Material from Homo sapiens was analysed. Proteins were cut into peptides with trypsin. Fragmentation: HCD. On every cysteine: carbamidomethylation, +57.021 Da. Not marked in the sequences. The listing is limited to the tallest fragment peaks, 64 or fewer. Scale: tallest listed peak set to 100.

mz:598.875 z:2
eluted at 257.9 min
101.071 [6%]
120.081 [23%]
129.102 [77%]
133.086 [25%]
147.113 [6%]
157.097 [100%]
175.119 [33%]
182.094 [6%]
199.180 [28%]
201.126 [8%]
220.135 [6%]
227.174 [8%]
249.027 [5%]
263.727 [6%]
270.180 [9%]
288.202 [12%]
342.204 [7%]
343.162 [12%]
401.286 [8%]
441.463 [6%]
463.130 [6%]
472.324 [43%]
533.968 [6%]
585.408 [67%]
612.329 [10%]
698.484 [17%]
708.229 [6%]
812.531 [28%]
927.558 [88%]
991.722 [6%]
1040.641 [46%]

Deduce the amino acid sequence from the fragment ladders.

The precursor at m/z 598.875, charge 2+, has a neutral mass of 1195.735 Da.

Take water plus a proton (19.018) as the start and read the y series from the C-terminus:
y1 175.119: +156.101 = R
y2 288.202: +113.083 = L/I
y3 401.286: +113.084 = L/I
y4 472.324: +71.038 = A
y5 585.408: +113.084 = L/I
y6 698.484: +113.076 = L/I
y7 812.531: +114.047 = N
y8 927.558: +115.027 = D
y9 1040.641: +113.083 = L/I
Spacing between the final y ion and MH+: 156.10 = a gap (could be R, or G + V, in either order)

Here is the b series, read from the N-terminus and starting from a proton (1.007):
b(n) 157.097: +156.090 = a gap (could be R, or G + V, in either order)
b(n) 270.180: +113.083 = L/I
b(n) 612.329: +342.149 = a stretch that the mass alone does not identify

Reading, N- to C-terminus: <156.090>LDNLLALLR (unresolved stretches are given as masses). Leu and Ile weigh the same, so both are written L.

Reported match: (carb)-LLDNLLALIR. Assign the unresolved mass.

156.090 Da is (carb)-L, whose residues add up to 156.090.
Peptide mass: 1195.729 Da (calculated).

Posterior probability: 99%
Marked peaks: 157.097 b_1; 927.558 y_8; 129.102 a_1; 585.408 y_5; 1040.641 y_9; 472.324 y_4; 175.119 y_1; 812.531 y_7; 199.180 internal LL-28; 698.484 y_6; 343.162 internal LDN; 288.202 y_2; 612.329 b_5; 270.180 b_2; 227.174 internal LL; 401.286 y_3